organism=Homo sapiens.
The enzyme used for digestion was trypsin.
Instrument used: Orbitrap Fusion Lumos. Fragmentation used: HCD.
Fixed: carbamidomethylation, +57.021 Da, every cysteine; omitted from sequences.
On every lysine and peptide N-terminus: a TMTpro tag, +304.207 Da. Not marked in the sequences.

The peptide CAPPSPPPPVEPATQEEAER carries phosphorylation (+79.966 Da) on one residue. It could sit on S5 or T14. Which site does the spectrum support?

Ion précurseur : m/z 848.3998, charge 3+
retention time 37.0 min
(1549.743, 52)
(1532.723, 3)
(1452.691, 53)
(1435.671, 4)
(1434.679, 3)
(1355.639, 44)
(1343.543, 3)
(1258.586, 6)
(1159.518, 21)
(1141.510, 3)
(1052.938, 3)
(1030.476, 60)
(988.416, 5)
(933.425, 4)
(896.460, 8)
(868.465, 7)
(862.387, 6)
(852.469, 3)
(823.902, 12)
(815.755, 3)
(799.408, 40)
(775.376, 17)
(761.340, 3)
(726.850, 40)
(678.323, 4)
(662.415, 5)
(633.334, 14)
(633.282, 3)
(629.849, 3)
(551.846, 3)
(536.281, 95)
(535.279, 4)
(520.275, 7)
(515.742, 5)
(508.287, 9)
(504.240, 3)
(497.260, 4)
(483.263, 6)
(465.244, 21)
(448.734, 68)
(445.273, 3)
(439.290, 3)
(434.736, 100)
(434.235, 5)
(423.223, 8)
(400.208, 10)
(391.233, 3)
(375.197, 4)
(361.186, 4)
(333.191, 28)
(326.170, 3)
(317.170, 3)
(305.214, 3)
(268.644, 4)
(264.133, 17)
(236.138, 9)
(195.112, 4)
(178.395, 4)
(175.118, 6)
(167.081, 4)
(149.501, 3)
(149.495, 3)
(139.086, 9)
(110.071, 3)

y(9) at 1030.476, y(13) at 1452.691 and y(14) at 1549.743: consistent with S5, not with T14. The modification is placed on S5, which gives CAPPS(ph)PPPPVEPATQEEAER.

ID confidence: 99%
Assigned peaks:
175.118: y(1)
195.112: int PP
305.214: whole tag
326.170: int PVE
375.197: y(3)
391.233: int PPPV
423.223: int PPVE
465.244: b(1)
504.240: y(4)
508.287: a(2)
515.742: y(9)(2+)
520.275: int PPPVE
536.281: b(2)
633.282: y(5)
633.334: b(3)
678.323: y(12)(2+)
726.850: y(13)(2+)
761.340: y(6)
775.376: y(14)(2+)
799.408: b(5)-H3PO4
823.902: y(15)(2+)
862.387: y(7)
896.460: b(6)-H3PO4
933.425: y(8)
1030.476: y(9)
1141.510: y(10)-H2O
1159.518: y(10)
1258.586: y(11)
1355.639: y(12)
1434.679: y(13)-H2O
1435.671: y(13)-NH3
1452.691: y(13)
1532.723: y(14)-NH3
1549.743: y(14)